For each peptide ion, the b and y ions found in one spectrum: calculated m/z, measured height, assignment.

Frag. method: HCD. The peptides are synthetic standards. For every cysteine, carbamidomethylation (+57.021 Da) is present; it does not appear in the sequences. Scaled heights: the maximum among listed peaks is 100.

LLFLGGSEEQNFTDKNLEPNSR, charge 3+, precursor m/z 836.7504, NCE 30
175.119 | 7 "y1"
227.175 | 76 "b2"
262.151 | 3 "y2"
374.244 | 45 "b3"
376.194 | 2 "y3"
473.247 | 63 "y4"
479.259 | 2 "y8²⁺"
487.328 | 3 "b4"
602.289 | 18 "y5"
660.831 | 2 "y11²⁺"
715.373 | 10 "y6"
717.852 | 3 "y12²⁺"
781.882 | 7 "y13²⁺"
829.416 | 15 "y7"
846.403 | 8 "y14²⁺"
910.924 | 6 "y15²⁺"
954.440 | 9 "y16²⁺"
957.511 | 13 "y8"
982.951 | 23 "y17²⁺"
1011.462 | 100 "y18²⁺"
1068.004 | 37 "y19²⁺"
1072.538 | 7 "y9"
1074.547 | 2 "b10"
1141.538 | 25 "y20²⁺"
1173.586 | 10 "y10"
1198.080 | 2 "y21²⁺"
1320.654 | 5 "y11"
1434.697 | 6 "y12"
1436.706 | 2 "b13"
1562.756 | 2 "y13"

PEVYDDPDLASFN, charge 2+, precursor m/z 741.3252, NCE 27
133.061 | 100 "y1"
227.103 | 27 "b2"
280.129 | 92 "y2"
326.171 | 40 "b3"
367.161 | 35 "y3"
438.198 | 19 "y4"
489.234 | 14 "b4"
551.282 | 7 "y5"
604.261 | 32 "b5"
719.288 | 92 "b6"
763.362 | 19 "y7"
931.368 | 91 "b8"
1044.452 | 37 "b9"
1115.489 | 39 "b10"
1202.521 | 25 "b11"
1349.590 | 5 "b12"

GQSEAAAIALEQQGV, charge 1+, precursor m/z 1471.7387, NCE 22
431.225 | 6 "y4"
560.267 | 4 "y5"
615.273 | 16 "b7"
673.352 | 19 "y6"
728.357 | 61 "b8"
744.389 | 67 "y7"
799.394 | 65 "b9"
857.473 | 33 "y8"
912.479 | 73 "b10"
928.510 | 25 "y9"
999.547 | 11 "y10"
1041.521 | 90 "b11"
1070.584 | 10 "y11"
1169.580 | 62 "b12"
1199.627 | 5 "y12"
1286.659 | 7 "y13"
1297.638 | 100 "b13"
1354.660 | 30 "b14"

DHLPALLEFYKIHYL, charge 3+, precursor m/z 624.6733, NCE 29
132.102 | 7 "y1"
253.093 | 100 "b2"
295.165 | 25 "y2"
324.179 | 1 "b6²⁺"
366.177 | 76 "b3"
380.721 | 4 "b7²⁺"
418.737 | 4 "y6²⁺"
432.224 | 15 "y3"
445.243 | 3 "b8²⁺"
463.230 | 1 "b4"
492.271 | 10 "y7²⁺"
534.267 | 13 "b5"
545.308 | 6 "y4"
556.792 | 7 "y8²⁺"
613.334 | 8 "y9²⁺"
647.351 | 32 "b6"
669.876 | 4 "y10²⁺"
673.403 | 9 "y5"
705.395 | 5 "y11²⁺"
720.898 | 4 "b12²⁺"
753.921 | 74 "y12²⁺"
760.435 | 13 "b7"
789.427 | 20 "b13²⁺"
810.463 | 20 "y13²⁺"
836.466 | 15 "y6"
889.478 | 13 "b8"
983.535 | 15 "y7"
1036.546 | 3 "b9"
1112.578 | 11 "y8"
1199.609 | 1 "b10"
1225.662 | 4 "y9"

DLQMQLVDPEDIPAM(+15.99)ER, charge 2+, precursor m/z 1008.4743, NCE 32
175.119 | 10 "y1"
229.118 | 19 "b2"
304.162 | 7 "y2"
357.177 | 52 "b3"
488.217 | 28 "b4"
616.276 | 14 "b5"
619.287 | 55 "y5"
729.360 | 20 "b6"
732.371 | 31 "y6"
828.428 | 6 "b7"
847.398 | 9 "y7"
1073.493 | 100 "y9"
1188.520 | 38 "y10"
1287.589 | 28 "y11"
1400.673 | 20 "y12"

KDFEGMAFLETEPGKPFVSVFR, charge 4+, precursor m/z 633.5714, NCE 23
175.119 | 1 "y1"
322.187 | 1 "y2"
378.554 | 7 "y10³⁺"
390.173 | 1 "b7²⁺"
421.256 | 2 "y3"
426.242 | 4 "y7²⁺"
455.250 | 2 "y12³⁺"
463.707 | 4 "b8²⁺"
490.290 | 1 "y8²⁺"
498.265 | 2 "y13³⁺"
508.288 | 7 "y4"
520.240 | 8 "b4"
520.250 | 8 "b9²⁺"
535.959 | 5 "y14³⁺"
567.327 | 100 "y10²⁺"
584.771 | 6 "b10²⁺"
584.982 | 2 "y15³⁺"
607.356 | 1 "y5"
631.848 | 16 "y11²⁺"
635.295 | 7 "b11²⁺"
682.372 | 46 "y12²⁺"
699.816 | 2 "b12²⁺"
708.302 | 6 "b6"
746.893 | 49 "y13²⁺"
754.425 | 1 "y6"
779.339 | 21 "b7"
803.435 | 22 "y14²⁺"
851.477 | 11 "y7"
876.970 | 7 "y15²⁺"
912.488 | 3 "y16²⁺"
926.408 | 31 "b8"
962.961 | 1 "b17²⁺"
1039.492 | 12 "b9"
1133.647 | 2 "y10"
1168.534 | 6 "b10"
1398.625 | 2 "b12"